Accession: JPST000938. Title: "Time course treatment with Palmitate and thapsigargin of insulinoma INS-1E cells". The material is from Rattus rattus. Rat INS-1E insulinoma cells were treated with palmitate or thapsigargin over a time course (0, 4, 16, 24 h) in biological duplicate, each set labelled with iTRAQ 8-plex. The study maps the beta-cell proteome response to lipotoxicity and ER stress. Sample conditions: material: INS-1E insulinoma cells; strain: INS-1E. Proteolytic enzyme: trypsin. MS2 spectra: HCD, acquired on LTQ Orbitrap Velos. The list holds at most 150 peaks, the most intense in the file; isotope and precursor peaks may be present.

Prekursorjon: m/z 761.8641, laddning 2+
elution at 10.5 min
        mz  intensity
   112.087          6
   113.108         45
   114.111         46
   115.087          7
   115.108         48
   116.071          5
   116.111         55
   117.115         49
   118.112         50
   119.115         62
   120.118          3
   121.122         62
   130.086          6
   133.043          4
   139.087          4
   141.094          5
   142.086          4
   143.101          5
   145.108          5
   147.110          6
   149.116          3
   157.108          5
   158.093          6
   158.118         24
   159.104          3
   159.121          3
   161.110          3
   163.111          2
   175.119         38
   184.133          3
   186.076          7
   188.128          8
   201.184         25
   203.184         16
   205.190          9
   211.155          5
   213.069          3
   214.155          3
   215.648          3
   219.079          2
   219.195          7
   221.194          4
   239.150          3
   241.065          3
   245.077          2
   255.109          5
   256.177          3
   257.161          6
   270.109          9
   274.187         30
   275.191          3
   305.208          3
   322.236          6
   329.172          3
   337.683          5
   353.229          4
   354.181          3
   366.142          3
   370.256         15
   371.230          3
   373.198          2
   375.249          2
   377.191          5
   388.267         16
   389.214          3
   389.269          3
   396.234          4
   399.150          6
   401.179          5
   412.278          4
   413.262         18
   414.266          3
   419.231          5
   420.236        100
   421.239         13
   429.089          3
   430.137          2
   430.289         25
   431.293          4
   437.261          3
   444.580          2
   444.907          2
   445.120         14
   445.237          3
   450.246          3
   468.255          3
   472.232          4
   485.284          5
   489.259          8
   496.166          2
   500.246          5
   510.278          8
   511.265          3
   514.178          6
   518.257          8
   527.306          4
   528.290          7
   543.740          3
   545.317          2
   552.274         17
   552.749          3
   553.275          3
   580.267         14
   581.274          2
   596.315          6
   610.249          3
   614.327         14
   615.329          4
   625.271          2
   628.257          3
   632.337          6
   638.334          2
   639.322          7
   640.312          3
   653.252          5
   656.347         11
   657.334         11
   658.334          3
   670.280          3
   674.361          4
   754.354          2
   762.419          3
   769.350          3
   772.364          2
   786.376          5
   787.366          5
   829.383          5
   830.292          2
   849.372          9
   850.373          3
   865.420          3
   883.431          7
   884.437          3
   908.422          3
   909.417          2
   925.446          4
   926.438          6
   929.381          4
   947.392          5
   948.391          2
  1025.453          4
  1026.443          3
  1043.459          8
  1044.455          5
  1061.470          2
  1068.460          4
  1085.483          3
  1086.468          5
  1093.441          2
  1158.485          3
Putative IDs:
  [iTRAQ8plex]-DC[Carbamidomethyl]PGDEDRVR (confidence 0.99)
Modifications: an iTRAQ 8-plex tag on the N-terminus and carbamidomethylation on C2 | Elemental formula: C53[13C]7H99N20[15N]O23S | Monoisotopic mass: 1521.7149 Da | Mass error: -0.8 ppm | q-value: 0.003 | From protein: Coiled-coil domain-containing protein 22 (Ccdc22, P86182) | Observed mass: 1521.714 Da | Residues the ladder does not order: P3-D5
Ions assigned: 112.087 (imm. R-NH3) | 113.108 (reporter) | 114.111 (reporter) | 115.108 (reporter) | 116.111 (reporter) | 117.115 (reporter) | 118.112 (reporter) | 119.115 (reporter) | 120.118 (reporter) | 121.122 (reporter) | 133.043 (imm. C(cam)) | 157.108 (y1-H2O) | 158.093 (y1-NH3) | 175.119 (y1) | 245.077 (DE internal) | 256.177 (y2-H2O) | 257.161 (y2-NH3) | 270.109 (PGD internal) | 274.187 (y2) | 275.191 (y2 iso1) | 305.208 (intact tag) | 329.172 (y5-NH3 2+) | 337.683 (y5 2+) | 399.150 (PGDE internal) | 401.179 (EDR internal) | 412.278 (y3-H2O) | 413.262 (y3-NH3) | 414.266 (y3-NH3 iso1) | 420.236 (b1) | 421.239 (b1 iso1) | 430.137 (C[Carbamidomethyl]PGD internal) | 430.289 (y3) | 431.293 (y3 iso1) | 472.232 (y8 2+) | 500.246 (EDRV internal) | 514.178 (PGDED internal) | 527.306 (y4-H2O) | 528.290 (y4-NH3) | 543.740 (y9-NH3 2+) | 545.317 (y4) | 552.274 (a2) | 553.275 (a2 iso1) | 580.267 (b2) | 581.274 (b2 iso1) | 625.271 (b8 2+) | 656.347 (y5-H2O) | 657.334 (y5-NH3) | 658.334 (y5-NH3 iso1) | 670.280 (PGDEDR internal) | 674.361 (y5) | 772.364 (y6-NH3) | 829.383 (y7-NH3) | 849.372 (b5) | 850.373 (b5 iso1) | 925.446 (y8-H2O) | 926.438 (y8-NH3) | 1085.483 (y9-H2O) | 1086.468 (y9-NH3) | 1093.441 (b7)